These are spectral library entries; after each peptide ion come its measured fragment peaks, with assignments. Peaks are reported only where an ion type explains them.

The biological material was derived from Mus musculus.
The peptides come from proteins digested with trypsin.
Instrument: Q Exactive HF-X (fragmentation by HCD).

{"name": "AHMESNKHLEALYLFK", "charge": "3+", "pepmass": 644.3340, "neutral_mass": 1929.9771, "productMz": [136.076,147.113,181.109,209.104,294.181,340.144,407.266,442.243,459.204,567.323,570.333,589.273,681.335,762.866,853.439,861.945,883.498,996.580,1133.641], "i": [36,46,23,100,34,19,10,8,10,13,7,7,18,16,11,29,15,18,9], "assignment": ["Imm-Y","y1","a2","b2","y2","b3","y3","y7(2+)","b8-H2O(2+)","y9(2+)","y4","b10(2+)","b12(2+)","b13(2+)","y14-NH3(2+)","y14(2+)","y7","y8","y9"]}
Match confidence: 99%

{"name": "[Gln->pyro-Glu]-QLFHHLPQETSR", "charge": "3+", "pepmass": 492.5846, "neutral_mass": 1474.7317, "productMz": [110.072,120.081,175.119,350.666,359.179,481.256,509.251,603.269,618.313,620.300,646.308,717.352,759.393,830.429], "i": [87,100,63,34,66,16,33,25,47,44,76,56,32,9], "assignment": ["Imm-H","Imm-F","y1","y6-NH3(2+)","y6(2+)","a4","b4","y5-NH3","a5","y5","b5","y6","b6","y7"]}
Match confidence: 99%